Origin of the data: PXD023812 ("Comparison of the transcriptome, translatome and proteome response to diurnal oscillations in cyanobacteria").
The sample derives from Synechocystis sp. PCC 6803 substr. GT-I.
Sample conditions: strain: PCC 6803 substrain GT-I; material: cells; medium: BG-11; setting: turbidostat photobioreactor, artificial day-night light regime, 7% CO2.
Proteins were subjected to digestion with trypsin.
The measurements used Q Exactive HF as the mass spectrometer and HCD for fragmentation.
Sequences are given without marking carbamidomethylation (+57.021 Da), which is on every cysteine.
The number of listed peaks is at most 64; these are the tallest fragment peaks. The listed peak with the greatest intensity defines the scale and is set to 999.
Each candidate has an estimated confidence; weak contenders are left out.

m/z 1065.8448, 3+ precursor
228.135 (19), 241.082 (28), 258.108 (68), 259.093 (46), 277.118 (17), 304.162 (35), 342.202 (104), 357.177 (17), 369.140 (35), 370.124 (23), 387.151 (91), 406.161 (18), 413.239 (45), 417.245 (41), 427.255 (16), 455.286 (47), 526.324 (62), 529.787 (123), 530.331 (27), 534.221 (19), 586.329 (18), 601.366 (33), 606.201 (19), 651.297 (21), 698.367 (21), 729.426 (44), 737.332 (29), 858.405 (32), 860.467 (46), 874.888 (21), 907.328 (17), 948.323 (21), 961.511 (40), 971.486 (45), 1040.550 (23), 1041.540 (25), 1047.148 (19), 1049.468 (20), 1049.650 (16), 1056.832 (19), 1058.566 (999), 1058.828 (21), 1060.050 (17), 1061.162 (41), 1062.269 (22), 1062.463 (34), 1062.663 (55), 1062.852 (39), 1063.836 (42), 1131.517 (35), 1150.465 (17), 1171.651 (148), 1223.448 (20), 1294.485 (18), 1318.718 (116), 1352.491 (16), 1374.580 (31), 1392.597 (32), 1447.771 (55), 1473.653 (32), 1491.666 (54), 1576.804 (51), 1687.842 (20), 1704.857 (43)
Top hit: IVELAN(deam)GCLCCTVQEEFLPTMQALLER (0.95)
Modifications: deamidation on N6 | Calculated mass: 3194.5120 Da | Precursor error: +0.2 ppm | Intensity explained: 83% | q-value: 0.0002 | From protein: CobW protein (cobW, Q55822) | Taxon: Synechocystis sp. | Precursor neutral mass: 3194.513 Da
Peak annotations: 228.135 -> internal-VQ; 241.082 -> internal-EE-H2O; 258.108 -> internal-QE; 259.093 -> internal-EE; 277.118 -> internal-EF; 304.162 -> y2; 342.202 -> b3; 357.177 -> internal-VQE; 369.140 -> internal-QEE-H2O; 387.151 -> internal-QEE; 406.161 -> internal-EEF; 413.239 -> internal-VELA; 417.245 -> y3; 427.255 -> internal-ALLE; 455.286 -> b4; 526.324 -> b5; 529.787 -> y9++; 530.331 -> y4; 534.221 -> internal-QEEF; 586.329 -> y10++; 601.366 -> y5; 698.367 -> b7; 729.426 -> y6; 858.405 -> b8; 860.467 -> y7; 961.511 -> y8; 971.486 -> b9; 1040.550 -> y9-H2O; 1041.540 -> y9-NH3; 1058.566 -> y9; 1131.517 -> b10; 1171.651 -> y10; 1318.718 -> y11; 1374.580 -> b12-H2O; 1392.597 -> b12; 1447.771 -> y12; 1473.653 -> b13-H2O; 1491.666 -> b13; 1576.804 -> y13; 1687.842 -> y14-NH3; 1704.857 -> y14